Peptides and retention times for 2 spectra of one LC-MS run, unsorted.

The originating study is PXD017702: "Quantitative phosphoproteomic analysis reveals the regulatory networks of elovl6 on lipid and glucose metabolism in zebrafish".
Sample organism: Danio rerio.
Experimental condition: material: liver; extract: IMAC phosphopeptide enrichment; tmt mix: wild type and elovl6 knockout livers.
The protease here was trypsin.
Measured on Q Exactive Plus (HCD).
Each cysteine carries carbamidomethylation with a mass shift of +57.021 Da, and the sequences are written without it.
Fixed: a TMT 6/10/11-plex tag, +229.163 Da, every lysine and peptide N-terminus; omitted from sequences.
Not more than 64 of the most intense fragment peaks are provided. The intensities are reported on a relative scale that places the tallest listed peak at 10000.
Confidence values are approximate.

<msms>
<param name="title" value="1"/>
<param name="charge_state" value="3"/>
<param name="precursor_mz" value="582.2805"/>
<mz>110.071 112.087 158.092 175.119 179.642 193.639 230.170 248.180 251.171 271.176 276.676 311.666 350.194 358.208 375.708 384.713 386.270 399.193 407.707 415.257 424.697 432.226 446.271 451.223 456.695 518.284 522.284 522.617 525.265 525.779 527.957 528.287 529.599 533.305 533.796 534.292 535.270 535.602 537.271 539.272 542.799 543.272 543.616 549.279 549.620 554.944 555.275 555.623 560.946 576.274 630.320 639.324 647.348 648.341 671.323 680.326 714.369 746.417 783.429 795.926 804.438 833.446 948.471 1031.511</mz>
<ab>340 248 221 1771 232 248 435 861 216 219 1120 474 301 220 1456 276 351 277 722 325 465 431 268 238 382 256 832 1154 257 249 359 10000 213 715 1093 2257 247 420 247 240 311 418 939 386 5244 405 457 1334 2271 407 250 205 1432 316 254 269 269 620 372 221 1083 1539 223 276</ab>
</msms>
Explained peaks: 549.620: precursor-H3PO4 3+ | 560.946: precursor-CH4SO 3+ | 175.119: y1 | 833.446: y8 | 647.348: y6 | 276.676: b3-H3PO4 2+ | 407.707: b5-H3PO4 2+ | 533.305: y5 | 746.417: y7 | 230.170: tag ion | 576.274: precursor-H2O 3+ | 456.695: b5 2+ | 386.270: b1 | 350.194: b4-H3PO4 2+ | 1031.511: y10-CH4SO | 680.326: b11-H3PO4 2+ | 446.271: y4 | 630.320: y6-NH3 | 112.087: Imm-R-NH3 | 193.639: b1 2+ | 451.223: b6-H3PO4 2+ | 948.471: y9 | 158.092: y1-NH3 | 358.208: y3-NH3 | 271.176: y2-NH3
Likeliest peptide: RPS[+79.9663]M[+15.9949]DSVNSASLR - 99%
Recorded at 19.0 min

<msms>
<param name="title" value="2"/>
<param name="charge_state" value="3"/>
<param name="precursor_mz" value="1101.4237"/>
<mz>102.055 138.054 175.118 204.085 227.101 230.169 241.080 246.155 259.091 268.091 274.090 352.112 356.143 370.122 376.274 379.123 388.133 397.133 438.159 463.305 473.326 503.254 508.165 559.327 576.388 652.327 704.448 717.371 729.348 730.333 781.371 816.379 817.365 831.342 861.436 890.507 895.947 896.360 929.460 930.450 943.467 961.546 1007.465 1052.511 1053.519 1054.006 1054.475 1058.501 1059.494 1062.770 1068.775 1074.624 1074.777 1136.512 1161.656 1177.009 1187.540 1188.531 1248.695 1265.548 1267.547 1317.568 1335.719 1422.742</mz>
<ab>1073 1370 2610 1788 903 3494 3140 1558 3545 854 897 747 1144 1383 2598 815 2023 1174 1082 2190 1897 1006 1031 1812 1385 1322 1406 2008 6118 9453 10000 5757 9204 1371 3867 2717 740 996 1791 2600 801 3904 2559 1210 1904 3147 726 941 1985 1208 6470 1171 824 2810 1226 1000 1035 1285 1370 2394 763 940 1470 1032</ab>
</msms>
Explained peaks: 781.371: b4 | 729.348: y6 | 816.379: y7 | 230.169: tag ion | 1136.512: b7 | 175.118: y1 | 1007.465: b6 | 1265.548: b8 | 388.133: internal-EEE | 717.371: b4-CH4SO | 929.460: y8 | 246.155: y2 | 370.122: internal-EEE-H2O | 652.327: b3 | 356.143: internal-EPE | 102.055: Imm-E | 1187.540: y10 | 503.254: y4 | 1058.501: y9 | 943.467: b6-CH4SO
Likeliest peptide: FM[+15.9949]QEPEEES[+79.9663]S[+79.9663]EEEEEELSPEEQAR - 99%
Recorded at 38.8 min